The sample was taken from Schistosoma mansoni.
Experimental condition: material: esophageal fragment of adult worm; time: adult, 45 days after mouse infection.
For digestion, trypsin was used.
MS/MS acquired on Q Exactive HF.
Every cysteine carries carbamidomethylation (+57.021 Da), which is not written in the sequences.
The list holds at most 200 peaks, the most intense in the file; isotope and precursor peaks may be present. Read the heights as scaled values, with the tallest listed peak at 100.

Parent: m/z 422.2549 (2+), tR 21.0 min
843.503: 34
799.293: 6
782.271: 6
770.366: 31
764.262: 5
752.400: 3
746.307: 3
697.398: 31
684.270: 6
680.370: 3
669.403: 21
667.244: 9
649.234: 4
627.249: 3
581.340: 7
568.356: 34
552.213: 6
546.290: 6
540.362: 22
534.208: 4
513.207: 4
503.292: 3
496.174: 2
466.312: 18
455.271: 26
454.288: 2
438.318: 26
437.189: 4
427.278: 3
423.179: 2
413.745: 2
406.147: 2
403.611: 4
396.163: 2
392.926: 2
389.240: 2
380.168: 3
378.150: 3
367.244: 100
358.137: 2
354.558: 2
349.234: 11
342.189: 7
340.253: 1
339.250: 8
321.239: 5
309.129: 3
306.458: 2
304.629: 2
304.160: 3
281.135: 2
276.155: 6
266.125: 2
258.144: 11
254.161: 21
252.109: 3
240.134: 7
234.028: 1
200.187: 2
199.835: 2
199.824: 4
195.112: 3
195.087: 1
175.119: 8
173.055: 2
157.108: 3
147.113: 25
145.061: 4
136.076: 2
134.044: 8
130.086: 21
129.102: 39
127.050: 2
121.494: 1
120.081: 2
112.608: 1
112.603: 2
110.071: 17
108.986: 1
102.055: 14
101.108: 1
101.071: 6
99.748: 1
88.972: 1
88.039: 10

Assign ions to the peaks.
147.113 -> y1, 276.155 -> y2, 389.240 -> y3, 342.189 -> b3, 455.271 -> b4, 568.356 -> b5, 697.398 -> b6, 129.102 -> y1-H2O, 130.086 -> y1-NH3, 258.144 -> y2-H2O, 680.370 -> b6-NH3, 427.278 -> a4, 540.362 -> a5, 669.403 -> a6, 413.745 -> prec-NH3++, 843.503 -> prec, 101.108 -> immonium K, 102.055 -> immonium E

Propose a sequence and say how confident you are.
RNAILEK (prob. 0.85)

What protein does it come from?
Putative endophilin B1 (A0A3Q0KS21), residues 136 to 142 (shared; other genes: 1).

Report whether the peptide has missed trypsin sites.
Yes; the enzyme missed 1, after R1.

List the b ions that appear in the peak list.
b3, b4, b5 and b6.